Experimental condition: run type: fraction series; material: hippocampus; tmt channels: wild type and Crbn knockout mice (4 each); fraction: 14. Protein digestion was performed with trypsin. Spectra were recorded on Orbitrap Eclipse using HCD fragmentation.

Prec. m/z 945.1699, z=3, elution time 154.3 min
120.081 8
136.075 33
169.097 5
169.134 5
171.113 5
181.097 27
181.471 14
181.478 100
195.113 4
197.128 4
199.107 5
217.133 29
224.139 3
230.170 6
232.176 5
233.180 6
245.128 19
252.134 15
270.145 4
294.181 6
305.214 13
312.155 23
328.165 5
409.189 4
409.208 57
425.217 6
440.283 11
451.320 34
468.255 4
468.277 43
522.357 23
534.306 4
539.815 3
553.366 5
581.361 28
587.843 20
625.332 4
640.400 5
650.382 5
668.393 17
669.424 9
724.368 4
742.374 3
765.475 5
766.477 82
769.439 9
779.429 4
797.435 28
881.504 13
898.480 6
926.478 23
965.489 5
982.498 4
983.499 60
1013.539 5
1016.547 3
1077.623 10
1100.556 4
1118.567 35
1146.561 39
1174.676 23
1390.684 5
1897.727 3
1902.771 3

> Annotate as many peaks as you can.
- 451.32: y1
- 522.36: y2
- 669.42: y3
- 766.48: y4
- 881.50: y5
- 1077.62: y7
- 1174.68: y8
- 587.84: y8²⁺
- 468.28: b1
- 581.36: b2
- 668.39: b3
- 797.44: b4
- 926.48: b5
- 983.50: b6
- 1146.56: b7
- 1390.68: b9
- 1118.57: y18-NH3²⁺
- 650.38: b3-H2O
- 779.43: b4-H2O
- 965.49: b6-H2O
- 440.28: a1
- 553.37: a2
- 640.40: a3
- 769.44: a4
- 898.48: a5
- 169.10: internal-AP
- 169.13: internal-PV-CO
- 171.11: internal-PT-CO
- 181.10: internal-PT-H2O
- 195.11: internal-PP
- 197.13: internal-PV
- 199.11: internal-PT
- 217.13: internal-PF-CO
- 245.13: internal-PF
- 252.13: internal-PTA-H2O
- 270.15: internal-PTA
- 294.18: internal-PPV
- 312.16: internal-PVD
- 409.21: internal-PPVD
- 120.08: immonium F
- 136.08: immonium Y
- 305.21: tag ion

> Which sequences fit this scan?
[+304.2071]-YLSEEGYPFPTAPPVDPFAK[+304.2071] (very high)

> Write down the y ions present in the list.
y1, y2, y3, y4, y5, y7 and y8.

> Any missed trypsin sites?
None present.